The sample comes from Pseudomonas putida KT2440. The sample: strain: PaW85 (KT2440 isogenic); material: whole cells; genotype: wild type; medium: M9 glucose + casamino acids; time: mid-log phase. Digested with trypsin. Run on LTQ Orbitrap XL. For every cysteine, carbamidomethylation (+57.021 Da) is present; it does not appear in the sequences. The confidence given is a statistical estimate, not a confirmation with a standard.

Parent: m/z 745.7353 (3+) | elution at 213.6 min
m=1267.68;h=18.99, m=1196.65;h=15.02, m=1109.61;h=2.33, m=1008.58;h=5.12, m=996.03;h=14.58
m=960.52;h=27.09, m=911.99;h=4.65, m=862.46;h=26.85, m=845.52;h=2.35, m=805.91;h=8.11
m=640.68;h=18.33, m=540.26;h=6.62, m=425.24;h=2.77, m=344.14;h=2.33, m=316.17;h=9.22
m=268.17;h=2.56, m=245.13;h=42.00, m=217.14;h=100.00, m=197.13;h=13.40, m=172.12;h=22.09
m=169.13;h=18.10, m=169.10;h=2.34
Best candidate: MIAPVLDDIASTYEGKLTVAK
P(correct): 99%
Modifications: none
Elemental formula: C100H167N23O32S
Matched intensity: 94%
Backbone bonds with an ion: 10 of 20
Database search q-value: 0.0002
Protein: Thioredoxin (trxA, Q88CG6)
Neutral mass: 2234.184 Da
Order not shown by the fragments: M1-I2, D7-I9, E14-K21
What each peak is:
169.10 → internal AP
169.13 → internal PV-CO
197.13 → internal PV
217.14 → a_2
245.13 → b_2
268.17 → internal APV
316.17 → b_3
344.14 → internal LDD
425.24 → internal PVLD
540.26 → internal PVLDD
640.68 → y_18+++
805.91 → y_15++
845.52 → y_8
862.46 → y_16++
911.99 → y_17++
960.52 → y_18++
996.03 → y_19++
1008.58 → y_9
1109.61 → y_10
1196.65 → y_11
1267.68 → y_12